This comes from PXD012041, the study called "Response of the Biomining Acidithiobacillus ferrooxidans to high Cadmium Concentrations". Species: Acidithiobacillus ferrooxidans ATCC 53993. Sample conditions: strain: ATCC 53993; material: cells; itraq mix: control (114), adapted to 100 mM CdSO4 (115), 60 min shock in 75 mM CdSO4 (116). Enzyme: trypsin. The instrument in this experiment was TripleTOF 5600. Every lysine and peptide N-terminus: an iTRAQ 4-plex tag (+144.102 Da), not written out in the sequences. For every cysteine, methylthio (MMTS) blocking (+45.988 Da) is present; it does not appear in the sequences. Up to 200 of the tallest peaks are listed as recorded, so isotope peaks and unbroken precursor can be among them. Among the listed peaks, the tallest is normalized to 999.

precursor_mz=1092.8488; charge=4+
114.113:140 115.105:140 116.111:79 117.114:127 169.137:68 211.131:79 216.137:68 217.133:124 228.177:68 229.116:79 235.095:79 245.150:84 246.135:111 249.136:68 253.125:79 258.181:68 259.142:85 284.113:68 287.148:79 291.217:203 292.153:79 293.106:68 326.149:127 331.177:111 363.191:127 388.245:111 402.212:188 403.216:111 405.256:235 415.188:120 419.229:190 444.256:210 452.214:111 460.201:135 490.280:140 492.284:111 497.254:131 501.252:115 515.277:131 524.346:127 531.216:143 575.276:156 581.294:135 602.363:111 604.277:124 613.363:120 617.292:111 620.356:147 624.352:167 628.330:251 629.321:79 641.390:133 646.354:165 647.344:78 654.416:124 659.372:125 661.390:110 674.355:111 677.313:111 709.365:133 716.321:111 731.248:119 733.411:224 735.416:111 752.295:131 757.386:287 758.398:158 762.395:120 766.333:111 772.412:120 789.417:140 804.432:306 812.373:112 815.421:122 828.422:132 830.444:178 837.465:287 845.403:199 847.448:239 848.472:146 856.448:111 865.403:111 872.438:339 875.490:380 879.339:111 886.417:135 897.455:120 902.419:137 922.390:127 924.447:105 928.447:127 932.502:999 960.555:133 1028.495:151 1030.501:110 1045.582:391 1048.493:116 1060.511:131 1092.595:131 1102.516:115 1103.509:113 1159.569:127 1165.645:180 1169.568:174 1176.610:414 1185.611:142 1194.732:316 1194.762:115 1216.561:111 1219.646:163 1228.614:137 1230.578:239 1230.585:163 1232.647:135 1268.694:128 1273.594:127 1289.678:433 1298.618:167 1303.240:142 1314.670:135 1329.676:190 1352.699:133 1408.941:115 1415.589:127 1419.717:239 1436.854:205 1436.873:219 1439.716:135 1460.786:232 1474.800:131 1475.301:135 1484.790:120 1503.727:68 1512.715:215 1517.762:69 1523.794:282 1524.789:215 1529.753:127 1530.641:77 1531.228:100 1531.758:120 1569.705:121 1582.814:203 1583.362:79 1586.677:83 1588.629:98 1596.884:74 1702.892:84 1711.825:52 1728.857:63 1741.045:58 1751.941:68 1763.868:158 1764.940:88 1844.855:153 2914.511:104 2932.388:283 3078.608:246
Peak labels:
490.280,y_4
804.432,y_8
875.490,y_9 +A
932.502,y_10 +G
1045.582,y_11 +I
1176.610,y_12 +M
1289.678,y_13 +I
1763.868,y_18
2932.388,y_28
1531.228,y_29²⁺ +E
524.346,b_9²⁺
1194.762,b_10 +F
654.416,b_11²⁺ +I
1436.873,b_12 +E
1303.240,b_22²⁺
1474.800,b_26²⁺
1596.884,b_28²⁺ +MI
402.212,y_3-NH3
114.113,reporter ion
115.105,reporter ion
116.111,reporter ion
117.114,reporter ion
403.216,y_3-NH3 isotope
1475.301,b_26²⁺ isotope
Suggested sequence: VAIGRPVPIFIEPNAEFRLPEDSGQAMIMIGAGTGVAPFR (90%)
Explained intensity: 23% | Cleavages seen: 13 of 39 | Residues the ladder does not order: V1-I9, P13-D22, S23-A26, G33-V36, A37-R40